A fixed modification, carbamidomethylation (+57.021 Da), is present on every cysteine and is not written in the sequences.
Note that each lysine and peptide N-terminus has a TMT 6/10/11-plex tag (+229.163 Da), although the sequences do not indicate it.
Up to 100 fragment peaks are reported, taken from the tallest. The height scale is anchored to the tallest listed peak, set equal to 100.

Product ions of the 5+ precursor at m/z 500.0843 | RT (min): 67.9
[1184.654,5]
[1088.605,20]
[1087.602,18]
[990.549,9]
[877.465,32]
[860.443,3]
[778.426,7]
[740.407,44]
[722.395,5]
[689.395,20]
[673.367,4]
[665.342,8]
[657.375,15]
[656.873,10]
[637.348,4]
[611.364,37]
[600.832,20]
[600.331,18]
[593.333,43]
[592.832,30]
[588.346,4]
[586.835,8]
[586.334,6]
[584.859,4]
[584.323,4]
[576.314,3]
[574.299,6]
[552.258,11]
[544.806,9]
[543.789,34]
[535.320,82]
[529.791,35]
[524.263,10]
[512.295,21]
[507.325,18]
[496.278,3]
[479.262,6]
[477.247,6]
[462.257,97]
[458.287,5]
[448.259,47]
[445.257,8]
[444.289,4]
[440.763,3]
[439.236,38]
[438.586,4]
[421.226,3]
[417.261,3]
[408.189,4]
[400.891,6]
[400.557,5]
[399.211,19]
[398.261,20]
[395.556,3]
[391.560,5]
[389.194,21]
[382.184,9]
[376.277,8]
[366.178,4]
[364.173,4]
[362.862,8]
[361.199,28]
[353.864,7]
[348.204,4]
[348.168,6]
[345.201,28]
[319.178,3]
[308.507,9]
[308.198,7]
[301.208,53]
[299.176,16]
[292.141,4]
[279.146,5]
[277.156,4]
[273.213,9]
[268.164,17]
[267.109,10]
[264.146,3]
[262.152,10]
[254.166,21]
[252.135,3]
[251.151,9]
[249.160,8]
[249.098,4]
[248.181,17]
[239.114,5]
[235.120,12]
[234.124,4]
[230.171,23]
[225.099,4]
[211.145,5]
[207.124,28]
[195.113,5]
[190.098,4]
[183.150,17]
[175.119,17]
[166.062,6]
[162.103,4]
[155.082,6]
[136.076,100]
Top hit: APHPGPHYLLPPIHEVIHSR - very strong
Mods: only the fixed ones | Elemental formula: C114[13C]4H179N32[15N]O27 | Calculated monoisotopic mass: 2495.3753 Da | Error: +3.9 ppm | Cleavages seen: 17 of 19 | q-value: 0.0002 | Source protein: Hyaluronan and proteoglycan link protein 2 (Hapln2, Q9ESM3) | Species: Mus musculus | Peptide ends: one end was not made by the enzyme | Residues the ladder does not order: P4-G5, P6-H7
Peaks accounted for: 136.076: immonium Y, 155.082: PG internal, 175.119: y1, 183.150: LP-CO internal, 195.113: PP internal, 207.124: PH-CO internal, 211.145: LP internal, 225.099: HS internal, 230.171: tag ion, 235.120: PH internal, 239.114: HE-CO internal, 249.098: HE-H2O internal, 249.160: YL-CO internal, 251.151: IH internal, 252.135: PGP internal, 262.152: y2, 267.109: HE internal, 268.164: b3²⁺, 273.213: a1, 277.156: YL internal, 292.141: HPG internal, 301.208: b1, 308.198: LPP internal, 308.507: b7³⁺, 345.201: b5²⁺, 348.168: HEV-H2O internal, 348.204: PIH internal, 362.862: b8³⁺, 366.178: HEV internal, 382.184: y3-NH3, 389.194: PHPG internal, 395.556: y10³⁺, 398.261: b2, 399.211: y3, 400.557: b9³⁺, 400.891: b9³⁺ iso1, 439.236: y7²⁺, 445.257: PPIH internal, 462.257: b7²⁺, 477.247: PIHE internal, 479.262: IHEV internal, 507.325: a3, 512.295: y4, 535.320: b3, 543.789: b8²⁺, 552.258: PGPHY internal, 574.299: PPIHE internal, 576.314: PIHEV internal, 584.323: y10-NH3²⁺, 586.334: b14³⁺, 592.832: y10²⁺, 593.333: y10²⁺ iso1, 600.331: b9²⁺, 600.832: b9²⁺ iso1, 611.364: y5, 656.873: b10²⁺, 657.375: b10²⁺ iso1, 665.342: PGPHYL internal, 673.367: PPIHEV internal, 689.395: b5, 722.395: y6-H2O, 740.407: y6, 860.443: y7-NH3, 877.465: y7, 990.549: y8, 1087.602: y9, 1088.605: y9 iso1, 1184.654: y10

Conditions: The sample derives from Mus musculus. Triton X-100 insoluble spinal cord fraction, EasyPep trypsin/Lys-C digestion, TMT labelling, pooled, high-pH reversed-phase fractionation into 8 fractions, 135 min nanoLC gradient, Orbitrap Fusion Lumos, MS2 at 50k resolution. Recorded for this sample: material: spinal cord, Triton X-100 insoluble fraction; extract: 0.5% Triton X-100 insoluble fraction. For digestion, trypsin was used. Instrument = Orbitrap Fusion Lumos.